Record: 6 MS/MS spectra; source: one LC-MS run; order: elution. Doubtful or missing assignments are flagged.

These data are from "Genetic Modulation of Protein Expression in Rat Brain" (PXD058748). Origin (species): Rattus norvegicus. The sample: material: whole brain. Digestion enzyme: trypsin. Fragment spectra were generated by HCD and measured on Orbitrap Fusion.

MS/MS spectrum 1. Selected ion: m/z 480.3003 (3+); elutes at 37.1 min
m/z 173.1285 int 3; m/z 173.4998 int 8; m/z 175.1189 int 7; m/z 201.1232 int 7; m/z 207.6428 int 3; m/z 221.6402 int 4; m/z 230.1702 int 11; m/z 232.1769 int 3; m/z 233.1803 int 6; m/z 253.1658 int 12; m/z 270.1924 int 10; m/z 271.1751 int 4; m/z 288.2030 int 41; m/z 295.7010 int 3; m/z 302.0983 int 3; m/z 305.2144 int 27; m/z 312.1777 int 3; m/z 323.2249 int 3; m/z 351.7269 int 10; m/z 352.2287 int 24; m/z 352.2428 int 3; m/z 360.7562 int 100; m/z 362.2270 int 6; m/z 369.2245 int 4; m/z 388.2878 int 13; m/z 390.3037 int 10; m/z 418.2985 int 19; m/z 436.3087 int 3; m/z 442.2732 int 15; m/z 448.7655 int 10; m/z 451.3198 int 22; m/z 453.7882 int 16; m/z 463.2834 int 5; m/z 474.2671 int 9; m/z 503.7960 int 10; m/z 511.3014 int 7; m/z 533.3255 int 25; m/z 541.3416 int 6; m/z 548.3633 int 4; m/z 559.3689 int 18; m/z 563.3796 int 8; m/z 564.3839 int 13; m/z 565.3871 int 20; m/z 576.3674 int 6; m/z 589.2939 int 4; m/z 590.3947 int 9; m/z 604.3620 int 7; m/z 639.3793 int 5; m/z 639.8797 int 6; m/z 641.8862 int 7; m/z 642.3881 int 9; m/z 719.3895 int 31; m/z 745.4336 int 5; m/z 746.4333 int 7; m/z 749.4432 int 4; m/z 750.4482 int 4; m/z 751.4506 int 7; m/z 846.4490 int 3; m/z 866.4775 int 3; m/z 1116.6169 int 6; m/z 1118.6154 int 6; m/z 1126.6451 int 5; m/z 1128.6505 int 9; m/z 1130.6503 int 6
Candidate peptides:
1. (+304.21)-LDEGLRK(+304.21) (prob. 30%)
Precursor neutral mass: 1437.879 Da
Fragment matches:
y(2)-NH3^2	295.7010
internal DEG	302.0983
cleaved tag	305.2144
y(3)-NH3^2	352.2428
y(3)^2	360.7562
a(1)	390.3037
b(1)	418.2985
y(1)	451.3198
y(5)^2	453.7882
y(6)^2	511.3014
b(2)	533.3255
y(2)-NH3	590.3947
b(4)	719.3895

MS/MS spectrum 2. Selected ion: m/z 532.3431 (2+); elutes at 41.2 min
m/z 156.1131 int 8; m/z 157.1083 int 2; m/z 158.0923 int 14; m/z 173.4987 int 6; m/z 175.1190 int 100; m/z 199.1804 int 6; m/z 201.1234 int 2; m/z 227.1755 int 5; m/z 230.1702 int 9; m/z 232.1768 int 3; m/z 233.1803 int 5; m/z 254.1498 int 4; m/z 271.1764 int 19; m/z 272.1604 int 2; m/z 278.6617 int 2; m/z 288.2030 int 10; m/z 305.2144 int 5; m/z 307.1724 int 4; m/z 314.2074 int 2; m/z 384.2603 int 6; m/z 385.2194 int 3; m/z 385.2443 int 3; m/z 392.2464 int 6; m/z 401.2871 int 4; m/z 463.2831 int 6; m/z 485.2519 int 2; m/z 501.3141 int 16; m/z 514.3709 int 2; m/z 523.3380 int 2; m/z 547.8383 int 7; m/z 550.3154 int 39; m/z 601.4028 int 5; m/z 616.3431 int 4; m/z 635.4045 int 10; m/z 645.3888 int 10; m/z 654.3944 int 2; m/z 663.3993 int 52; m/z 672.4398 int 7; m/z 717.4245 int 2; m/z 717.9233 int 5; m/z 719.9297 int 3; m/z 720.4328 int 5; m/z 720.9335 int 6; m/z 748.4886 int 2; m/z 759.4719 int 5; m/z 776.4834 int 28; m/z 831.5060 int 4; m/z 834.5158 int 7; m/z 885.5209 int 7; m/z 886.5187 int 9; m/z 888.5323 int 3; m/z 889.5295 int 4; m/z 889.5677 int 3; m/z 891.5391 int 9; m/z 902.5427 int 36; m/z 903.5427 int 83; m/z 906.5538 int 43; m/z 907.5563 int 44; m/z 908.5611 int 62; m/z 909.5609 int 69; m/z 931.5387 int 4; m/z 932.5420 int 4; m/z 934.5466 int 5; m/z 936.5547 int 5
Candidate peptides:
1. (+304.21)-SASIILR (prob. 75%)
2. (+304.21)-SASLILR (prob. 5%)
3. (+304.21)-SASLLLR (prob. 5%)
I/L variants: identical fragment masses.
Precursor neutral mass: 1062.672 Da
Fragment matches (best match):
y(1)-H2O	157.1083
y(1)-NH3	158.0923
y(1)	175.1190
internal ASI-H2O	254.1498
y(2)-NH3	271.1764
internal ASI	272.1604
y(2)	288.2030
cleaved tag	305.2144
internal SII	314.2074
y(3)-NH3	384.2603
internal ASII	385.2443
b(1)	392.2464
y(3)	401.2871
b(2)	463.2831
y(4)	514.3709
precursor-H2O^2	523.3380
b(3)	550.3154
y(5)	601.4028
a(4)	635.4045
b(4)-H2O	645.3888
b(4)	663.3993
y(6)	672.4398
a(5)	748.4886
b(5)	776.4834
b(6)	889.5677

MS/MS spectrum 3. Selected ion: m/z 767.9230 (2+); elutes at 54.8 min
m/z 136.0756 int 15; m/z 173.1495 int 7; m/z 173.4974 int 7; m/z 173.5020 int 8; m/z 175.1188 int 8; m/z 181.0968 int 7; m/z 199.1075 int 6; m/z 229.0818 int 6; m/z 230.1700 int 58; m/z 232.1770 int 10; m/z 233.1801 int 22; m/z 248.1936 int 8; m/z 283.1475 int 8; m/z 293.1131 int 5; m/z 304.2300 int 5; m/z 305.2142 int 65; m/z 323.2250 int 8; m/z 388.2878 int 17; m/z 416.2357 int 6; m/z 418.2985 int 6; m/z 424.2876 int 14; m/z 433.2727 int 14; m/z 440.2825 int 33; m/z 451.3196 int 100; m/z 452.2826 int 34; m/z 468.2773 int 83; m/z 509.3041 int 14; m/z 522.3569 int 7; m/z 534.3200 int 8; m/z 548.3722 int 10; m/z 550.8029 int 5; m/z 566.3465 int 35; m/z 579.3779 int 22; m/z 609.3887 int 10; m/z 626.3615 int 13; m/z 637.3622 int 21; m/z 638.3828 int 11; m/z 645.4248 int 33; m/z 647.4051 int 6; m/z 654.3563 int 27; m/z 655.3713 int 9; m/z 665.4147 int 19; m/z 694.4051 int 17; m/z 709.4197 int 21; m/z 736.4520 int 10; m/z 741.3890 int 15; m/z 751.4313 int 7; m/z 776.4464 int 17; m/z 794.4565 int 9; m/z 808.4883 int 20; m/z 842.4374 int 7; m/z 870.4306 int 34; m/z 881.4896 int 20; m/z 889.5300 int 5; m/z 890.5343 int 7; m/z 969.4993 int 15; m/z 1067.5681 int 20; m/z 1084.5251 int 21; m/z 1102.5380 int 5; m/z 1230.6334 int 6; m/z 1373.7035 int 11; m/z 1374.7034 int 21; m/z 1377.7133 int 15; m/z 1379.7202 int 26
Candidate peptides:
1. (+304.21)-YC(+57.02)IDIDK(+304.21) (prob. 35%)
Precursor neutral mass: 1533.831 Da
Fragment matches:
imm. Y	136.0756
cleaved tag	305.2142
a(1)	440.2825
y(1)	451.3196
b(1)	468.2773
y(2)	566.3465
b(3)	741.3890
y(4)-H2O	776.4464
y(4)	794.4565
y(5)-H2O	889.5300
b(5)	969.4993
y(6)	1067.5681
b(6)	1084.5251

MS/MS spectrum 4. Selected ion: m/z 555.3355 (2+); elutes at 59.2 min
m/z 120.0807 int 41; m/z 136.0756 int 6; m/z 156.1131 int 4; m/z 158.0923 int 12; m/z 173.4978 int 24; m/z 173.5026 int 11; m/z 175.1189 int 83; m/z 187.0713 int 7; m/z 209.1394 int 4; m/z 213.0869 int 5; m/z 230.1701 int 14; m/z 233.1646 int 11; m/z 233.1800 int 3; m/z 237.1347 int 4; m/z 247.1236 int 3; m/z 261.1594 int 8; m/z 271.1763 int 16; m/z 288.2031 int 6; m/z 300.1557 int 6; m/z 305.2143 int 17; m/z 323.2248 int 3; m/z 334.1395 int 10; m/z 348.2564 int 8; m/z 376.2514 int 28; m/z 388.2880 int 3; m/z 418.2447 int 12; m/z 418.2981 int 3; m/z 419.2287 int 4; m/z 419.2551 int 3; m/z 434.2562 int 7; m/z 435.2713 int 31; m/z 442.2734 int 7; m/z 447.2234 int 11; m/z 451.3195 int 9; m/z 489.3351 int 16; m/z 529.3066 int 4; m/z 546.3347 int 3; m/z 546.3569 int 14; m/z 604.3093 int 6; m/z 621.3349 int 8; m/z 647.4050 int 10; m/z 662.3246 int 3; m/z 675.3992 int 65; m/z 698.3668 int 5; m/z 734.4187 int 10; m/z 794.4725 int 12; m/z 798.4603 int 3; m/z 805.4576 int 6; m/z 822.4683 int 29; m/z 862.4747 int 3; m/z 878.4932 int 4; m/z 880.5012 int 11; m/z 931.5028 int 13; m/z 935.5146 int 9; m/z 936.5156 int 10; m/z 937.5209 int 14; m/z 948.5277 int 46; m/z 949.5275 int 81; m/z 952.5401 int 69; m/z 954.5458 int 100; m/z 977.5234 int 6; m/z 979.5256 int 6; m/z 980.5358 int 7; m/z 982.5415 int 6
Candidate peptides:
1. (+304.21)-ALADFIR (prob. 65%)
Precursor neutral mass: 1108.656 Da
Fragment matches:
imm. F	120.0807
y(1)-NH3	158.0923
y(1)	175.1189
y(2)-NH3	271.1763
y(2)	288.2031
internal LAD	300.1557
cleaved tag	305.2143
internal ADF	334.1395
a(1)	348.2564
b(1)	376.2514
y(3)-NH3	418.2447
y(3)	435.2713
internal LADF	447.2234
b(2)	489.3351
precursor-H2O^2	546.3347
y(5)-NH3	604.3093
y(5)	621.3349
a(4)	647.4050
b(4)	675.3992
y(6)	734.4187
a(5)	794.4725
b(5)	822.4683

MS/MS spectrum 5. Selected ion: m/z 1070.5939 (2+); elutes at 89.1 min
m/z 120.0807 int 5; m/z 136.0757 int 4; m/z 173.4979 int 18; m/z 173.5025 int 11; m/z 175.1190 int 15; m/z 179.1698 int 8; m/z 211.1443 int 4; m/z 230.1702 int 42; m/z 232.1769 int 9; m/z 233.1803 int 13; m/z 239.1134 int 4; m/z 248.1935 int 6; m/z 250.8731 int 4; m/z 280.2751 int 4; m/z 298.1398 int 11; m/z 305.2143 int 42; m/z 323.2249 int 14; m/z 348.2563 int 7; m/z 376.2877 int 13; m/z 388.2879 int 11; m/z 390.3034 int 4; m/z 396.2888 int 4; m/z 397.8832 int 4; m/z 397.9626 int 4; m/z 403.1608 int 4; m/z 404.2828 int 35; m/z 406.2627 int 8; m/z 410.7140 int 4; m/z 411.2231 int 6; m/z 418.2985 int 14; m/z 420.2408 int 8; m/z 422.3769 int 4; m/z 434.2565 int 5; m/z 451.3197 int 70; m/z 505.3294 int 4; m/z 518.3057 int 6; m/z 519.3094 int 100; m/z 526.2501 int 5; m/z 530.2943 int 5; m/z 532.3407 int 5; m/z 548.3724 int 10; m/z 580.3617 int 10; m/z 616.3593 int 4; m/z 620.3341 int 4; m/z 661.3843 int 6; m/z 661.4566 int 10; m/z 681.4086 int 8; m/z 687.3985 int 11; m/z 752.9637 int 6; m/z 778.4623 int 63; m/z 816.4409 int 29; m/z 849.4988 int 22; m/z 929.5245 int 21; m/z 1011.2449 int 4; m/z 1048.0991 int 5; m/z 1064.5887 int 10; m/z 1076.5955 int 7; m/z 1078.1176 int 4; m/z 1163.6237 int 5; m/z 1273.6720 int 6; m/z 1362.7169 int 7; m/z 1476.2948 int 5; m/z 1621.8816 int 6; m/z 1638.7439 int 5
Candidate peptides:
1. (+304.21)-VDPAELFSQAPTEK(+304.21) (prob. 99%)
Bonds covered: 13 of 13
Precursor neutral mass: 2139.173 Da
Fragment matches:
imm. F	120.0807
internal PAE	298.1398
cleaved tag	305.2143
a(1)	376.2877
b(1)	404.2828
internal PAEL	411.2231
y(1)	451.3197
b(2)	519.3094
y(2)	580.3617
b(3)	616.3593
y(3)	681.4086
b(4)	687.3985
y(4)	778.4623
b(5)	816.4409
y(5)	849.4988
b(6)	929.5245
y(7)	1064.5887
b(7)	1076.5955
b(8)	1163.6237
b(9)-H2O	1273.6720
b(10)	1362.7169
y(12)	1621.8816

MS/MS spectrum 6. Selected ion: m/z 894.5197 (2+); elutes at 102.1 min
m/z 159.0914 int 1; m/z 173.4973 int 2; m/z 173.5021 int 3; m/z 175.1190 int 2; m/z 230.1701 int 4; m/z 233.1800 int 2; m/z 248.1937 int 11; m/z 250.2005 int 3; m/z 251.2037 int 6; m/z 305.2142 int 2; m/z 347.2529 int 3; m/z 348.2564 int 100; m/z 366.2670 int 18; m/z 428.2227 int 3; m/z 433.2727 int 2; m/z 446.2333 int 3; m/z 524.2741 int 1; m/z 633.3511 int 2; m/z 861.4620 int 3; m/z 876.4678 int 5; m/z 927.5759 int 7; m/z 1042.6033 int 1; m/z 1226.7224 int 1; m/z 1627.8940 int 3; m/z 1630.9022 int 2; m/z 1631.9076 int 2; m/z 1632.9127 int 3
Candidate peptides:
1. (+304.21)-QEAIDWLLGLAVR (prob. 90%)
Bonds covered: 6 of 12
Precursor neutral mass: 1787.025 Da
Fragment matches:
imm. W	159.0914
y(1)	175.1190
cleaved tag	305.2142
b(1)	433.2727
b(3)	633.3511
b(5)	861.4620
y(8)	927.5759
y(9)	1042.6033
y(11)	1226.7224